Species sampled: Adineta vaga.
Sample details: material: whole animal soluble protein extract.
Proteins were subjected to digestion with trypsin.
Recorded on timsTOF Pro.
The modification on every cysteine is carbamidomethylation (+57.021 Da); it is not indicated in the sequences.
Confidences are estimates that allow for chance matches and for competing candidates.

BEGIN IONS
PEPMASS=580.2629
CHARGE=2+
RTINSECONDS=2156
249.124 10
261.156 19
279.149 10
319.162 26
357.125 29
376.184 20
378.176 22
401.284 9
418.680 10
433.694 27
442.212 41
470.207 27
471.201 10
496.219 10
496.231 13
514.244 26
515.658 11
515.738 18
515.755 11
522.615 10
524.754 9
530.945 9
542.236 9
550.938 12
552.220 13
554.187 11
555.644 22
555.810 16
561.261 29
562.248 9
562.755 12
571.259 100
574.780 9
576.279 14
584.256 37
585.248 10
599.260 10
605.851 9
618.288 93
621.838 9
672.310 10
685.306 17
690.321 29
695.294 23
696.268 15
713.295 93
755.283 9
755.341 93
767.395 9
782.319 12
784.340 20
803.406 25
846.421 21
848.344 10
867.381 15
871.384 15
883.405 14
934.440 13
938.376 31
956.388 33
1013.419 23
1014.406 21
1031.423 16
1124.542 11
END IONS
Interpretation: QD(-h2o)MINEWNK
Assignment confidence: 0.85
Close rivals: something unlisted [0.15]
Theoretical neutral mass: 1158.5128 Da | Error: -1.3 ppm | Share of listed intensity explained: 34% | Backbone bonds with an ion: 7 of 8 | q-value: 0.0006 | Precursor neutral mass: 1158.511 Da
Assigned peaks: y2+ +NK at 261.156 | y4+ +EW at 576.279 | y5+ +N at 690.321 | y6+ +I at 803.406 | y7+ +M at 934.440 | b3+ +QD(-h2o)M at 357.125 | b4+ +I at 470.207 | b5+ +N at 584.256 | b6+ +E at 713.295 | b8+ +WN at 1013.419 | y5-H2O+ at 672.310 | b6-NH3+ at 696.268 | a4+ at 442.212 | parent-H2O++ at 571.259